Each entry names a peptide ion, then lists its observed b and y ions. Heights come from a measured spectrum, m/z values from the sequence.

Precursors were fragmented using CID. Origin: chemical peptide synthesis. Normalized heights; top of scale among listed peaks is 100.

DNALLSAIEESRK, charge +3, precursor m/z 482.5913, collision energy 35
147.1128	1	y1
230.0771	15	b2
260.1479	1	y4++
301.1143	10	b3
303.2139	1	y2
381.2112	1	y6++
390.2459	2	y3
414.1983	5	b4
416.7298	3	y7++
460.2458	29	y8++
516.7878	82	y9++
519.2885	2	y4
527.2824	2	b5
573.3299	40	y10++
608.8484	100	y11++
614.3144	2	b6
648.3311	1	y5
650.3306	3	b12++
665.8699	3	y12++
761.4152	1	y6
798.4356	1	b8
832.4523	1	y7
919.4843	1	y8
927.4782	1	b9

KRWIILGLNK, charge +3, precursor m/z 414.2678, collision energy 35
131.0815	1	y2++
143.1053	1	b2++
147.1128	4	y1
187.6235	1	y3++
216.1343	1	y4++
236.1450	1	b3++
261.1557	6	y2
272.6763	19	y5++
285.2033	2	b2
292.6870	9	b4++
329.2183	5	y6++
349.2290	46	b5++
374.2398	8	y3
385.7604	10	y7++
405.7711	28	b6++
431.2613	98	y4
434.2818	4	b7++
471.2827	3	b3
478.8000	1	y8++
490.8238	8	b8++
544.3453	100	y5
547.8453	9	b9++
556.8506	28	y9++
584.3667	11	b4
657.4294	12	y6
697.4508	15	b5
770.5134	1	y7
810.5349	1	b6
867.5563	1	b7
980.6404	1	b8

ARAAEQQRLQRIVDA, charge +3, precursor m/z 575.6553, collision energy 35
205.0819	4	y2
228.1455	5	b2
250.1348	2	b5++
287.1714	1	y5++
299.1826	2	b3
304.1503	1	y3
314.1641	3	b6++
351.2007	1	y6++
370.2197	8	b4
378.1934	2	b7++
407.7427	1	y7++
417.2344	1	y4
456.2439	19	b8++
485.7932	5	y8++
499.2623	43	b5
512.7859	7	b9++
549.8226	5	y9++
613.8518	65	y10++
627.3209	10	b6
654.8658	4	b11++
678.3731	12	y11++
701.3940	5	y6
711.4078	1	b12++
713.8917	37	y12++
749.4102	100	y13++
755.3795	7	b7
760.9421	1	b13++
814.4781	12	y7
911.4806	1	b8
970.5792	1	y8
1024.5647	1	b9
1152.6232	1	b10

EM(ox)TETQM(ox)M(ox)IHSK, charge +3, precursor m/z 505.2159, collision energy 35
147.1128	1	y1
186.1055	1	y3++
234.1448	3	y2
242.6475	1	y4++
277.0853	1	b2
316.1653	2	y5++
371.2037	3	y3
378.1329	1	b3
389.6830	6	y6++
453.7122	8	y7++
484.2878	11	y4
568.7574	36	y9++
608.2232	1	b5
619.2812	100	y10++
631.3232	2	y5
640.7514	1	b10++
684.2675	1	b11++
692.7989	1	y11++
736.2818	1	b6
778.3586	4	y6
883.3172	1	b7
906.4172	1	y7
1007.4648	1	y8
1030.3525	1	b8

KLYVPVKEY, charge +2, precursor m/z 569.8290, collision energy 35
182.0812	3	y1
242.1863	7	b2
252.6627	1	b4++
301.1891	1	b5++
311.1237	5	y2
350.7232	1	b6++
367.7078	1	y6++
405.2496	8	b3
414.7707	2	b7++
439.2187	17	y3
449.2395	1	y7++
479.2920	51	b8++
504.3181	66	b4
505.7815	1	y8++
538.2871	3	y4
601.3708	2	b5
635.3399	100	y5
700.4392	36	b6
734.4083	21	y6
828.5342	51	b7
897.4716	44	y7
957.5768	5	b8
1010.5557	42	y8

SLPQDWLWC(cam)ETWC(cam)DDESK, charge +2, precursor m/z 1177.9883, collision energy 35
363.1874	2	y3
426.2347	1	b4
478.2144	7	y4
541.2617	2	b5
593.2413	7	y5
665.2397	1	y10++
727.3409	6	b6
753.2720	33	y6
814.8214	1	y12++
840.4250	17	b7
907.8611	1	y13++
939.3513	32	y7
965.3746	1	y14++
1026.5044	17	b8
1040.3989	26	y8
1169.4415	6	y9
1186.5350	1	b9
1315.5776	8	b10
1329.4722	74	y10
1416.6252	10	b11
1515.5515	100	y11
1602.7046	6	b12
1628.6356	32	y12
1762.7352	3	b13
1814.7148	20	y13
1877.7622	4	b14
1929.7418	10	y14
1992.7891	2	b15

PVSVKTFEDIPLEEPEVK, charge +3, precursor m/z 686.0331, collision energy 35
197.1284	1	b2
236.6419	1	y4++
246.1812	3	y2
284.1605	1	b3
301.1632	1	y5++
375.2238	1	y3
380.2236	1	b7++
383.2289	1	b4
444.7449	1	b8++
470.7529	100	y8++
472.2766	12	y4
502.2584	9	b9++
511.3239	1	b5
527.2950	3	y9++
558.8004	27	b10++
601.3192	4	y5
607.3268	4	b11++
612.3715	1	b6
649.3297	1	y11++
663.8688	3	b12++
730.3618	11	y6
759.4399	1	b7
773.3878	1	y13++
792.9114	3	b14++
837.4352	1	y14++
843.4458	6	y7
886.9695	1	y15++
888.4825	1	b8
905.9591	2	b16++
940.4986	49	y8
955.4933	2	b17++
1003.5095	7	b9
1053.5826	1	y9
1116.5935	39	b10
1168.6096	1	y10
1213.6464	1	b11
1326.7303	1	b12
1444.7206	1	y12
1455.7729	1	b13